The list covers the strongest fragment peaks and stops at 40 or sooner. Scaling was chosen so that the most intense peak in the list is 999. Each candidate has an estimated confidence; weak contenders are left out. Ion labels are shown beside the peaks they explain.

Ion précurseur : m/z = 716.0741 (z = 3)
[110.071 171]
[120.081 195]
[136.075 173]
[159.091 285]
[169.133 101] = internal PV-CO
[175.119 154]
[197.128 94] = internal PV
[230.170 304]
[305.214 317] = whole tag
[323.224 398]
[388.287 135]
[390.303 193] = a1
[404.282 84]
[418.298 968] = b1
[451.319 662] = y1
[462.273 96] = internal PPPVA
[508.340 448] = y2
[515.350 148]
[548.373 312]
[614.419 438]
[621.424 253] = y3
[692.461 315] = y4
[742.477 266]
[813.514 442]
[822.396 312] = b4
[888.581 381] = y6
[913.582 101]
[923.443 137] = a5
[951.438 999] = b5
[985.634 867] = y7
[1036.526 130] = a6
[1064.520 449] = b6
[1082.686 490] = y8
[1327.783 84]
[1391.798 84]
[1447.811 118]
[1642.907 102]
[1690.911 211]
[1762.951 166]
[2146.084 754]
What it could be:
  (tmtpro)-IC(cam)EDEIPPPVALGK(tmtpro), probability 0.99
Modified residues: a TMTpro tag on the N-terminus, carbamidomethylation on C2 and a TMTpro tag on K14; Calculated mass: 2145.2001 Da; Precursor mass error: +0.2 ppm; Share of listed intensity explained: 58%; Backbone bonds with an ion: 10 of 13; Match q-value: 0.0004; Neutral mass: 2145.200 Da

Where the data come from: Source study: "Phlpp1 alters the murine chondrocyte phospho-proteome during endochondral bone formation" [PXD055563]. In terms of species, the sample is from Mus musculus. Experimental condition: material: chondrocytes; extract: total protein (unenriched); fraction: 01. The sample was digested using trypsin. Instrument: Orbitrap Fusion Lumos.